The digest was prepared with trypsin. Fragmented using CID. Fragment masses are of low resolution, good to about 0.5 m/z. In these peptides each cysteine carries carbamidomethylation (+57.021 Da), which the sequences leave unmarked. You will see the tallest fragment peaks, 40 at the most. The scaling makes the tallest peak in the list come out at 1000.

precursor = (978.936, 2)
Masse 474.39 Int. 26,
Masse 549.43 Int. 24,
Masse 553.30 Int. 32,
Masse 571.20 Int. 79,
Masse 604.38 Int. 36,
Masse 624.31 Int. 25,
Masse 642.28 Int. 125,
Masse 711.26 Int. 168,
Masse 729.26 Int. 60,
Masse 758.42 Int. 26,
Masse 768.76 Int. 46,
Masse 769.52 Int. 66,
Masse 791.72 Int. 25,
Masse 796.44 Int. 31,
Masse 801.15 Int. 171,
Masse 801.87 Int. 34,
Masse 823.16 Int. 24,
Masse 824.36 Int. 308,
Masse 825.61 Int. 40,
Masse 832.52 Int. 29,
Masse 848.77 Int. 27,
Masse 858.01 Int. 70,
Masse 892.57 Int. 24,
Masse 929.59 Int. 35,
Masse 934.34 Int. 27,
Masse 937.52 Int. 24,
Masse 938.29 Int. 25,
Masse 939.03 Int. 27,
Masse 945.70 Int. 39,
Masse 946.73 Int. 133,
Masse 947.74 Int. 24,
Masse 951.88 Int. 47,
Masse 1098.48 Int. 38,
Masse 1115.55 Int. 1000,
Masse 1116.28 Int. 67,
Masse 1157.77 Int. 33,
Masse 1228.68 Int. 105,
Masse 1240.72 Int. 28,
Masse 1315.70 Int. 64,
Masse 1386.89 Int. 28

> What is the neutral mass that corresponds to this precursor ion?
M = (m/z − 1.00728) × 2 = 1955.857 Da.

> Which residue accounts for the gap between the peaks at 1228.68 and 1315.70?
Taking the difference yields 87.02, in agreement with serine (S), residue mass 87.03.

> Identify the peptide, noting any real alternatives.
(pyro)-QNSEEASLPGEDIVEDNK
Conf.: 99%

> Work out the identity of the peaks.
b5-H2O at 553.30, b5 at 571.20, y5 at 604.38, b6-H2O at 624.31, b6 at 642.28, b7-H2O at 711.26, b7 at 729.26, y14(2+) at 758.42, b8-H2O at 824.36, y7 at 832.52, y10-NH3 at 1098.48, y10 at 1115.55, y11 at 1228.68, y12 at 1315.70

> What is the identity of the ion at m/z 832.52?
You are looking at y7 at m/z 832.52, which corresponds to the last 7 residues (DIVEDNK), charge 1+.

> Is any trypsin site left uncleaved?
Zero missed sites.